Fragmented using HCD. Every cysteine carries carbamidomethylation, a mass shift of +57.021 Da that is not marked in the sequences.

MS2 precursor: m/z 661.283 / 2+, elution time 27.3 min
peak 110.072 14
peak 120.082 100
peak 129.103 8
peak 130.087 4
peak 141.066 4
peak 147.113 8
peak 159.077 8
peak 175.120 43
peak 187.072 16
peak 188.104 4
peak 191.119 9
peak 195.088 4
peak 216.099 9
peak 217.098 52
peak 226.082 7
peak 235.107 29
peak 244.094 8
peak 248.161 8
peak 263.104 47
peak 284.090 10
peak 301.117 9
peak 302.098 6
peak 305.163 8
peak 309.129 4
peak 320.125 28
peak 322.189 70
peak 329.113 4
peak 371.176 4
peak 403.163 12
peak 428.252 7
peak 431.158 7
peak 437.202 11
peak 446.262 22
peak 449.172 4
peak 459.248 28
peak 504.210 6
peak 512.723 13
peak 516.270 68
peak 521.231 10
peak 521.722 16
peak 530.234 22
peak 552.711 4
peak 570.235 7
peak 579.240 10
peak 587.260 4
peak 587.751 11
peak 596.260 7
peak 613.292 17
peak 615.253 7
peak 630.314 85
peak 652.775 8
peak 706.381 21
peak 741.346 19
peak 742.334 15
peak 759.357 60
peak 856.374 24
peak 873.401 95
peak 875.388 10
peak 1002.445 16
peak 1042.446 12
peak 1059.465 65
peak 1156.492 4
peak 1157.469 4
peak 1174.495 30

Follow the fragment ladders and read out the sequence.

The precursor ion (m/z 661.283, charge 2+) has a neutral mass of 1320.551 Da.

y ladder (C-terminus first), start = water + proton (19.018):
y1 175.120: +156.102 = R
y2 322.189: +147.069 = F
y3 459.248: +137.059 = H
y4 516.270: +57.022 = G
y5 630.314: +114.044 = N
y6 759.357: +129.043 = E
y7 873.401: +114.044 = N
y8 1002.445: +129.044 = E
y9 1059.465: +57.020 = G
y10 1174.495: +115.030 = D
The gap from the last y ion to the whole peptide (MH+) is 147.06, which corresponds to F

b ions: N-terminus first, starting mass one proton (1.007):
b2 263.104: +262.097 = a gap (could be D + F, or M + M, in either order)
b3 320.125: +57.021 = G
b4 449.172: +129.047 = E

Spectrum assigned to FDGENENGHFR (calc. 1320.548 Da).

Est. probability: 0.99
Fragment assignments: 110.07: imm. H, 120.08: imm. F, 159.08: internal GE-CO, 175.12: y1, 187.07: internal GE, 195.09: internal GH, 216.10: internal EN-CO, 226.08: internal EN-H2O, 235.11: a2, 244.09: internal EN, 263.10: b2, 284.09: internal DGE-H2O, 301.12: internal GEN, 302.10: internal DGE, 305.16: y2-NH3, 309.13: internal NGH, 320.13: b3, 322.19: y2, 371.18: y6-H2O²⁺, 431.16: b4-H2O, 437.20: y7²⁺, 449.17: b4, 459.25: y3, 516.27: y4, 521.23: y9-H2O²⁺, 521.72: y9-NH3²⁺, 530.23: y9²⁺, 579.24: y10-NH3²⁺, 587.75: y10²⁺, 613.29: y5-NH3, 630.31: y5, 652.78: p-NH3²⁺, 741.35: y6-H2O, 742.33: y6-NH3, 759.36: y6, 856.37: y7-NH3, 873.40: y7, 1002.45: y8, 1042.45: y9-NH3, 1059.47: y9, 1156.49: y10-H2O, 1157.47: y10-NH3, 1174.50: y10